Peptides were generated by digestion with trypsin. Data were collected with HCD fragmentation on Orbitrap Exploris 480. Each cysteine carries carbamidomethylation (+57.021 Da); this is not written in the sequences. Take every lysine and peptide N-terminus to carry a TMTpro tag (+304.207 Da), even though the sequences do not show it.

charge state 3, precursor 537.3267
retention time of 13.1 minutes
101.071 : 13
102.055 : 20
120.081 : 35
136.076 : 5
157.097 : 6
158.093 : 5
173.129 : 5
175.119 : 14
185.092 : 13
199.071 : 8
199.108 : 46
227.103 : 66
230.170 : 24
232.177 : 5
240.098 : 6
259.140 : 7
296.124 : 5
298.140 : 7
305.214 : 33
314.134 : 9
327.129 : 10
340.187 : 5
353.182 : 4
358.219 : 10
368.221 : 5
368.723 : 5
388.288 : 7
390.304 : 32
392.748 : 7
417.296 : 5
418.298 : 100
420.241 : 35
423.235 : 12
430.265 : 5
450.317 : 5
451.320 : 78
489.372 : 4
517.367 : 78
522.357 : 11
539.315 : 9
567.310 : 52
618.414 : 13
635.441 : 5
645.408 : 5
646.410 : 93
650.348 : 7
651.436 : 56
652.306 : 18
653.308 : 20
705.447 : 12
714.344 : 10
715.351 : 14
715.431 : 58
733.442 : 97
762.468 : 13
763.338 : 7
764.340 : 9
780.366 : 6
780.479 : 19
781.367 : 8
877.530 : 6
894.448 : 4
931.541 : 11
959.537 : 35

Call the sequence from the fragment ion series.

For the precursor at m/z 537.3267 in charge state 3+, the neutral mass is 1608.958 Da.

y series, reading in from the C-terminus, initial value water plus a proton (19.018):
y1 451.320: +432.302 = K(+304.21)
y3 651.436: +200.116 = a gap that could be L/I + S, or T + V
y4 780.479: +129.043 = E
y5 877.530: +97.051 = P
Step from the final y ion to the whole peptide (MH+): 732.44 = residues not identified by this step

b ladder, starting at 1.007 for a proton, read from the N-terminus:
b1 418.298: +417.291 = L/I with the terminal +304.21
b2 517.367: +99.069 = V
b3 646.410: +129.043 = E
b4 733.442: +87.032 = S
b6 959.537: +226.095 = a gap that could be E + P
Interval from the last b ion to the full peptide (MH+ less H2O): 632.42 = residues not identified by this step

These singly charged ions give only part of the sequence: LVESPE[gap 200.116]K. Leu and Ile weigh the same, so both are written L.

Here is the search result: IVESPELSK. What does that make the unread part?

200.116: LS, 200.116 by calculation
Its calculated mass is 1608.958 Da, and the precursor gives 1608.958.

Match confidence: 0.99
Ions assigned: E immonium at 102.06, int SP-CO at 157.10, int SP at 185.09, int PE-CO at 199.11, int PE at 227.10, int ESP-H2O at 296.12, tag ion at 305.21, int ESP at 314.13, int PEL at 340.19, a1 at 390.30, b1 at 418.30, y5-H2O(2+) at 430.27, y1 at 451.32, a2 at 489.37, b2 at 517.37, a3 at 618.41, b3 at 646.41, y3 at 651.44, a4 at 705.45, b4-H2O at 715.43, b4 at 733.44, y4-H2O at 762.47, y4 at 780.48, y5 at 877.53, a6 at 931.54, b6 at 959.54